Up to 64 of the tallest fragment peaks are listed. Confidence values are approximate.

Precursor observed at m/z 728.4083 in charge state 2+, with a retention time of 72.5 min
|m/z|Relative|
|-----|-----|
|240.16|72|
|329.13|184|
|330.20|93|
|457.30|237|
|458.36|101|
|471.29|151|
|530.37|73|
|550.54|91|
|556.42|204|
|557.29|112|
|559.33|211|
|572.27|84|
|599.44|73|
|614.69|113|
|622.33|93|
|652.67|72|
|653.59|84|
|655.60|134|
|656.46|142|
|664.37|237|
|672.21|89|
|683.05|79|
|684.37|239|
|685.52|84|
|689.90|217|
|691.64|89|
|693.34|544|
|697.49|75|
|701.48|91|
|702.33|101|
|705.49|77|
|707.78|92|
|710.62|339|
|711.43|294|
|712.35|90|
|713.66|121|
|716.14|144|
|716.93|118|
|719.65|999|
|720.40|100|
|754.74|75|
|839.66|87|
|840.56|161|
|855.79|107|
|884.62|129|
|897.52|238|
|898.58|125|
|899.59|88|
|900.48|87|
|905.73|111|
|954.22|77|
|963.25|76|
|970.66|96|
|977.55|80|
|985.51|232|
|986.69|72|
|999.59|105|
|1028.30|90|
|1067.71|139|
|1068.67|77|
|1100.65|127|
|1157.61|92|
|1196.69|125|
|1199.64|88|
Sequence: (+57.02)-KAVDTPIDGIEKL (confidence 0.30); K(+57.02)AVDTPIDGIEKL (confidence 0.20)
The site of the modification is ambiguous.
Ion assignments under the best match:
b2-NH3 240.16
b4 471.29
y5 559.33
b5 572.27
y6-H2O 656.46
precursor-H2O 2+ 719.65
y8 884.62
b8 897.52
b8 isotope 898.58
y9 985.51
y9 isotope 986.69
b10 1067.71
b10 isotope 1068.67
y10 1100.65
b11 1196.69
y11 1199.64

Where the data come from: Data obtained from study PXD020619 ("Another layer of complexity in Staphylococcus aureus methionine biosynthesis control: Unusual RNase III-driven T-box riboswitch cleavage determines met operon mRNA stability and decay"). Species: Staphylococcus aureus subsp. aureus str. Newman. Sample conditions: strain: Newman; material: cells; medium: chemically defined medium without methionine; treatment: methionine addition after methionine deprivation; dose: 10 mM methionine; time: 60 min after methionine addition; method: Orbitrap Elite, label-free. Enzyme used for proteolysis: trypsin. Precursors were fragmented using CID. MS2 resolution: low (0.5 m/z tolerance).